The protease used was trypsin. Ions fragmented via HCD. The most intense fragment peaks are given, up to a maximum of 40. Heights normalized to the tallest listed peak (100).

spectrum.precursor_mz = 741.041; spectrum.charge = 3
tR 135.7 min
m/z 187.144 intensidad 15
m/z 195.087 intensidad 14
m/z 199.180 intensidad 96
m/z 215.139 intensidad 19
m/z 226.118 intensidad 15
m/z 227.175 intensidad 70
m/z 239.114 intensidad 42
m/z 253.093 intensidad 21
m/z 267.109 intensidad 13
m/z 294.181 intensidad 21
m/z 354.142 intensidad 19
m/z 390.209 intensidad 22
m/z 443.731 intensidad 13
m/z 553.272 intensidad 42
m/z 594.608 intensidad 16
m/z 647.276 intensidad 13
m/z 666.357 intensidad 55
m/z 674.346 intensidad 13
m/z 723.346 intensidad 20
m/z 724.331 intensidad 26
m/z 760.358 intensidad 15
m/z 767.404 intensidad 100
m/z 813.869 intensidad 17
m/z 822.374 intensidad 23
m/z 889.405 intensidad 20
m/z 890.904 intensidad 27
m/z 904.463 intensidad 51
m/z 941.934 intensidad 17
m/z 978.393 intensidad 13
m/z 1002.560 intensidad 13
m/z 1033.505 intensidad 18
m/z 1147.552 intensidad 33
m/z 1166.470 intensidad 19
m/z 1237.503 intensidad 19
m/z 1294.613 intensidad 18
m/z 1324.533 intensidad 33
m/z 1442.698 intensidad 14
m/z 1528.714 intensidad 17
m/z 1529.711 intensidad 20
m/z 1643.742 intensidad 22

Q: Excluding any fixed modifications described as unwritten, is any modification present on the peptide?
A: No.

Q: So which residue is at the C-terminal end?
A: R (arginine).

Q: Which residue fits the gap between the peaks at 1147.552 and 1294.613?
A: Here the gap is 147.061, a match for phenylalanine (F) with its residue mass of 147.068.

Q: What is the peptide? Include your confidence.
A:
#1 LLITHDSFFNEHTLYQSR (99%)

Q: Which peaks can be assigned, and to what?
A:
mz,ion
390.21,y3+
553.27,y4+
666.36,y5+
767.40,y6+
904.46,y7+
1033.51,y8+
1147.55,y9+
1294.61,y10+
1528.71,y12+
1643.74,y13+
822.37,y13++
890.90,y14++
227.18,b2+
443.73,y7-H2O++
813.87,y13-NH3++
199.18,a2+
187.14,int. IT-CO
215.14,int. IT
239.11,int. TH
253.09,int. HD
267.11,int. EH
354.14,int. THD
1529.71,y12+ isotope

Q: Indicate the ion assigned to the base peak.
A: The identity of the m/z 767.404 peak is y6+: the last 6 residues (TLYQSR), charge 1+.

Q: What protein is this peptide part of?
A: Arginine--tRNA ligase (argS, Q8KGF3), residues 241 to 258.